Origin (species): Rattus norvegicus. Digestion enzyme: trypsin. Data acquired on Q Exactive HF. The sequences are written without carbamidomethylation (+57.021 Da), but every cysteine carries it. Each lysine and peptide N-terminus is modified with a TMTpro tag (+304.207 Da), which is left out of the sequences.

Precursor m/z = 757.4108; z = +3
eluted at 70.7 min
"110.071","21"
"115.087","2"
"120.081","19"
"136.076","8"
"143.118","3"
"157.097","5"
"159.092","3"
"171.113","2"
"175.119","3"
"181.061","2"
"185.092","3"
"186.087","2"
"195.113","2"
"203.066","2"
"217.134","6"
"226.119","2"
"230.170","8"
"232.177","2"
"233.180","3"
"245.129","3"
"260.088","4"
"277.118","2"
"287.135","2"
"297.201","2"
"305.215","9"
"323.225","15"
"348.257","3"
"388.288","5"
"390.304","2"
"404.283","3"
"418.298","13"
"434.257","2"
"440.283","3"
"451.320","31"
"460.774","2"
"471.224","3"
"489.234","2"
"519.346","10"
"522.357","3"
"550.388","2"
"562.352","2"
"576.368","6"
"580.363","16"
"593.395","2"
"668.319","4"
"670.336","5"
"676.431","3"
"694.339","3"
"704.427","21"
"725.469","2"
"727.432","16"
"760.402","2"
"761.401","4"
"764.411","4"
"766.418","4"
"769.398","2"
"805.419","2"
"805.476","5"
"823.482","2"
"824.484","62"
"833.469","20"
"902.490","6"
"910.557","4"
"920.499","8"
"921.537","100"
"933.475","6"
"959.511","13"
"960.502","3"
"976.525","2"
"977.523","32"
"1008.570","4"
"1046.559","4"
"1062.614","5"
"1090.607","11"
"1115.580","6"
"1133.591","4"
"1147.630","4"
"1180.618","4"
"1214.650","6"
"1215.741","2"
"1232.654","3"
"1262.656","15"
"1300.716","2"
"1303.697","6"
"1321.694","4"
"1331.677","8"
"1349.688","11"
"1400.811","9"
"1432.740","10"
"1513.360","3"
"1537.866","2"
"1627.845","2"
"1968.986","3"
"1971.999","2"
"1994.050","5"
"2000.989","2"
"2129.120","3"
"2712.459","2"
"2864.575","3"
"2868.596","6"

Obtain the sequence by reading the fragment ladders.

Since the precursor at m/z 757.4108 has charge 3+, its neutral mass is 2269.211 Da.

y series (read from the C-terminus; start 19.018, water plus a proton):
y1 451.320: +432.302 = K(+304.21)
y2 580.363: +129.043 = E
y3 727.432: +147.069 = F
y4 824.484: +97.052 = P
y5 921.537: +97.053 = P
y6 1008.570: +87.033 = S
y8 1180.618: +172.048 = a gap consistent with D + G
How far from the last y ion to MH+? 1089.60 = a gap that this step does not resolve

b ions read from the N-terminal end; the starting point is a proton (1.007):
b1 418.298: +417.291 = L/I with the terminal +304.21
b2 519.346: +101.048 = T
b3 576.368: +57.022 = G
b4 704.427: +128.059 = Q
b5 833.469: +129.042 = E
b6 920.499: +87.030 = S
b7 977.523: +57.024 = G
b8 1090.607: +113.084 = L/I
b9 1147.630: +57.023 = G
b10 1262.656: +115.026 = D
b11 1349.688: +87.032 = S

The matched peptide is LTGQESGLGDSPPFEK, calculated mass 2269.209 Da. Telling L from I takes more than these masses.

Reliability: 99%
Labelled peaks:
| m/z | ion |
|---|---|
| 451.320 | y1 +K |
| 580.363 | y2 +E |
| 727.432 | y3 +F |
| 824.484 | y4 +P |
| 921.537 | y5 +P |
| 1008.570 | y6 +S |
| 1180.618 | y8 +GD |
| 418.298 | b1 +L |
| 519.346 | b2 +T |
| 576.368 | b3 +G |
| 704.427 | b4 +Q |
| 833.469 | b5 +E |
| 920.499 | b6 +S |
| 977.523 | b7 +G |
| 1090.607 | b8 +L |
| 1147.630 | b9 +G |
| 1262.656 | b10 +D |
| 1349.688 | b11 +S |
| 562.352 | y2-H2O |
| 902.490 | b6-H2O |
| 959.511 | b7-H2O |
| 960.502 | b7-NH3 |
| 1331.677 | b11-H2O |
| 390.304 | a1 |
| 676.431 | a4 |
| 805.476 | a5 |
| 1062.614 | a8 |
| 1321.694 | a11 |
| 143.118 | internal GL-CO |
| 157.097 | internal SP-CO |
| 171.113 | internal GL |
| 185.092 | internal SP |
| 186.087 | internal GQ |
| 195.113 | internal PP |
| 203.066 | internal DS |
| 217.134 | internal PF-CO |
| 245.129 | internal PF |
| 260.088 | internal GDS |
| 277.118 | internal FE |
| 287.135 | internal TGQ |
| 471.224 | internal PPFE |
| 120.081 | imm. F |
| 305.215 | intact tag |